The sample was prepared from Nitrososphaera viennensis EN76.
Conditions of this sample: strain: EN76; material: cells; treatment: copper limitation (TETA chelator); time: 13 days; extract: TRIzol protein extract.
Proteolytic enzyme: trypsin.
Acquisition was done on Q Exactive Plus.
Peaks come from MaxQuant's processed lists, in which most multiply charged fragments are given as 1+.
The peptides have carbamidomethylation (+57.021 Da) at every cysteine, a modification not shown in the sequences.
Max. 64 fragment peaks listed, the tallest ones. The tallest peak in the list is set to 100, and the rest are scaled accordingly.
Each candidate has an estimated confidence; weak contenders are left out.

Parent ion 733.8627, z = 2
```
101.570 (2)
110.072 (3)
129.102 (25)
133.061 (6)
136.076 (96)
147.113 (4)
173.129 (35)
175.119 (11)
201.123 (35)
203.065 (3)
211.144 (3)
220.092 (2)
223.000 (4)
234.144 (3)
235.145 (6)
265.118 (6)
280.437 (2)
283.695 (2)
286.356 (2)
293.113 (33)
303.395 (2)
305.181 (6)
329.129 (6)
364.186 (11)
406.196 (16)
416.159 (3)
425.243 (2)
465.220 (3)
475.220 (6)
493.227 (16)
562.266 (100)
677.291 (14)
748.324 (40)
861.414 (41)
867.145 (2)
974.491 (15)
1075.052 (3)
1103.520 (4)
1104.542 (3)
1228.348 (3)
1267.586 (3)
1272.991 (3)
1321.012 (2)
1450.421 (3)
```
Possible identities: {"SLYELLADPCASK": "99%"}
Modified residues: only the fixed ones | Theoretical neutral mass: 1465.7123 Da | Mass error: -1.0 ppm | Matched intensity: 88% | Bond coverage: 11 of 12 | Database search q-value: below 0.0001 | From protein: DUF7508 domain-containing protein (NVIE_014070, A0A060HQ16) | Residues: 50-62 | Species: Nitrososphaera viennensis | Precursor neutral mass: 1465.711 Da
Peak labels: 129.102 y1-H2O | 136.076 Imm-Y | 147.113 y1 | 173.129 a2 | 201.123 b2 | 234.144 y2 | 265.118 int. YE-CO | 293.113 int. YE | 305.181 y3 | 329.129 int. PCA | 364.186 b3 | 406.196 int. LYE | 416.159 int. PCAS | 465.220 y4 | 475.220 b4-H2O | 493.227 b4 | 562.266 y5 | 677.291 y6 | 748.324 y7 | 861.414 y8 | 974.491 y9 | 1103.520 y10